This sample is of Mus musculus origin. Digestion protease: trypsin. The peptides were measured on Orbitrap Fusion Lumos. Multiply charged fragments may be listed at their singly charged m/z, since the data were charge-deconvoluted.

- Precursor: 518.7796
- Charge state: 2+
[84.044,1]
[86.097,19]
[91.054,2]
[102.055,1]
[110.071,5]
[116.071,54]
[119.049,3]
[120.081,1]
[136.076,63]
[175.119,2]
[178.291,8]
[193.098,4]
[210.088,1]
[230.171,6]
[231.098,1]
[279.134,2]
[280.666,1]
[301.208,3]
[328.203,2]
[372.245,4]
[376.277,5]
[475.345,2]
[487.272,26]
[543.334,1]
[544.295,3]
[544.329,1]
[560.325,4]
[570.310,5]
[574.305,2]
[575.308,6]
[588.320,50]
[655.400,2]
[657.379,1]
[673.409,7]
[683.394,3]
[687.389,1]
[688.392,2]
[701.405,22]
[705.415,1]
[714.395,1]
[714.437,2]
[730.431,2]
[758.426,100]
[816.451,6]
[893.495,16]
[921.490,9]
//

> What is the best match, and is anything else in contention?
[+229.1629]-AADTIGYP
Probability: 99%
Not ruled out: none found

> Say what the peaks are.
y1 116.071; y2 279.134; b1 301.208; b2 372.245; b3 487.272; b4 588.320; b5 701.405; b6 758.426; b7 921.490; b4-H2O 570.310; b5-H2O 683.394; a4 560.325; a5 673.409; a6 730.431; a7 893.495; imm L/I 86.097; imm Y 136.076; cleaved tag 230.171